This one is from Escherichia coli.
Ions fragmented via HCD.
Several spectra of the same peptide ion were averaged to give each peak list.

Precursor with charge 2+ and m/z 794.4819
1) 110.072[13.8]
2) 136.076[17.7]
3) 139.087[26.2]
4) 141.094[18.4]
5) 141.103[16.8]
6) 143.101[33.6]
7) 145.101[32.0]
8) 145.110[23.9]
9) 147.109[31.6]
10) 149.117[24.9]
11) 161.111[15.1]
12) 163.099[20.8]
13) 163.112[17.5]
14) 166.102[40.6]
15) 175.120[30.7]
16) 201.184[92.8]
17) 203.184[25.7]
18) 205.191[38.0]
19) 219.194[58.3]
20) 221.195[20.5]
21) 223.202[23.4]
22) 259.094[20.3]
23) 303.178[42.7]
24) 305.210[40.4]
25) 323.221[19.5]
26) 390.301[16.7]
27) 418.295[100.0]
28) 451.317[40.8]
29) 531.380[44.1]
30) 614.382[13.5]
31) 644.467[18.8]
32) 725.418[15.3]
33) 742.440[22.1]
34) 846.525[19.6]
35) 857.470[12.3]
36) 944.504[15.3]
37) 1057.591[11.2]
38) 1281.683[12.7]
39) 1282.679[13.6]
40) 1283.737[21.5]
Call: [+304.2054]-LILSN[+0.9840]QYK[+304.2054] (confidence 99%)
Mods: an iTRAQ 8-plex tag on the N-terminus, deamidation on N5 and an iTRAQ 8-plex tag on K8 | Calculated monoisotopic mass: 1586.9493 Da | Intensity explained: 35% | Bond coverage: 7 of 7 | Protein: UPF0304 protein YfbU (yfbU, P0A8W8) | Location: 9-16 | Species: Escherichia coli
Fragment matches:
136.076: imm(Y)
305.210: whole tag
390.301: a1+
418.295: b1+
451.317: y1+
531.380: b2+
614.382: y2+
644.467: b3+
725.418: y3-NH3+
742.440: y3+
846.525: b5+
857.470: y4+
944.504: y5+
1057.591: y6+